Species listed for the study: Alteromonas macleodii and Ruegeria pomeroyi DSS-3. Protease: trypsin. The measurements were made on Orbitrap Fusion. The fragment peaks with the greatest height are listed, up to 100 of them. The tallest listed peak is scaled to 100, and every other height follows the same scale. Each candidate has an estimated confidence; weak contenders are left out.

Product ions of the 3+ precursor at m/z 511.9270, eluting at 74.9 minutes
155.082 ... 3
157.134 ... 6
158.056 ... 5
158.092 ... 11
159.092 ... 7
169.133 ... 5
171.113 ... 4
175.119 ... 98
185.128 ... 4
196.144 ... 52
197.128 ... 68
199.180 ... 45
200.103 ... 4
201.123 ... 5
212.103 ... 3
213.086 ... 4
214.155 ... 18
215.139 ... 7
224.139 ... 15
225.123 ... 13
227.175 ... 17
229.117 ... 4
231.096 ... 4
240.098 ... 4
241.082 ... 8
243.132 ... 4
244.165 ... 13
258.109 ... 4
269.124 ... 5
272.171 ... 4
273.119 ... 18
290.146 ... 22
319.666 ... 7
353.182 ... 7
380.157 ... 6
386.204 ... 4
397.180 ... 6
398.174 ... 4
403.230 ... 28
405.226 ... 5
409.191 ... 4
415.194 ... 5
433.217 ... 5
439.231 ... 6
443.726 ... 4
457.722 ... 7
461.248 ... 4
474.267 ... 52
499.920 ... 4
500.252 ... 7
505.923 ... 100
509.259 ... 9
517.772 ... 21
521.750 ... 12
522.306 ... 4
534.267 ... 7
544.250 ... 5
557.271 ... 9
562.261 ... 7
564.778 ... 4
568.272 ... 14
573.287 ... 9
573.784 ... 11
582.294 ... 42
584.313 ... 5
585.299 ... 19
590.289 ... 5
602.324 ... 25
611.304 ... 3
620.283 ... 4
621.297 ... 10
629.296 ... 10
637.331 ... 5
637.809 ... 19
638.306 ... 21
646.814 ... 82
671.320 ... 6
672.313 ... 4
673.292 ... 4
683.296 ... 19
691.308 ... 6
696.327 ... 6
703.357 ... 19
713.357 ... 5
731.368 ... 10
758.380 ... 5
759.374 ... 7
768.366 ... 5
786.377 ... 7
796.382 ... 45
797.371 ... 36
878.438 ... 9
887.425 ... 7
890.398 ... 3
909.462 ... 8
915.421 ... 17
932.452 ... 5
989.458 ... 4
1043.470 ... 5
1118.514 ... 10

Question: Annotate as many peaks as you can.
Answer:
175.119 y1 +R
290.146 y2 +D
403.230 y3 +I
474.267 y4 +A
602.324 y5 +Q
731.368 y6 +E
878.438 y7 +F
517.772 y8(2+) +R
582.294 y9(2+) +E
646.814 y10(2+) +E
703.357 y11(2+) +L
932.452 b7
158.092 y1-NH3
273.119 y2-NH3
386.204 y3-NH3
584.313 y5-H2O
585.299 y5-NH3
713.357 y6-H2O
509.259 y8-NH3(2+)
573.287 y9-H2O(2+)
573.784 y9-NH3(2+)
637.809 y10-H2O(2+)
638.306 y10-NH3(2+)
224.139 b2-H2O
225.123 b2-NH3
353.182 b3-H2O
319.666 b5-H2O(2+)
786.377 b6-NH3
915.421 b7-NH3
457.722 b7-H2O(2+)
1043.470 b8-NH3
521.750 b8-H2O(2+)
557.271 b9-H2O(2+)
671.320 b11-H2O(2+)
214.155 a2
505.923 p-H2O(3+)
157.134 internal AI-CO
185.128 internal AI
200.103 internal QA
201.123 internal ID-CO
215.139 internal LE-CO
229.117 internal ID
240.098 internal EQ-H2O
243.132 internal LE
258.109 internal EQ
397.180 internal EER-H2O
415.194 internal EER
433.217 internal ERF
562.261 internal EERF

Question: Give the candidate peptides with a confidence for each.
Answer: {"QLEERFEQAIDR": "secure, 99%"}

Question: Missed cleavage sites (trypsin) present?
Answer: 1 found, after R5.

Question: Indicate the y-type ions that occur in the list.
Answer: y1, y2, y3, y4, y5, y6, y7, y8, y9, y10 and y11.

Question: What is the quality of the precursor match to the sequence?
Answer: That is an error of +0.6 ppm, since the calculated m/z is 511.9267.

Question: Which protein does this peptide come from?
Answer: Virulence factor domain-containing protein (SPO1861, Q5LSA7, Ruegeria pomeroyi), residues 28 to 39.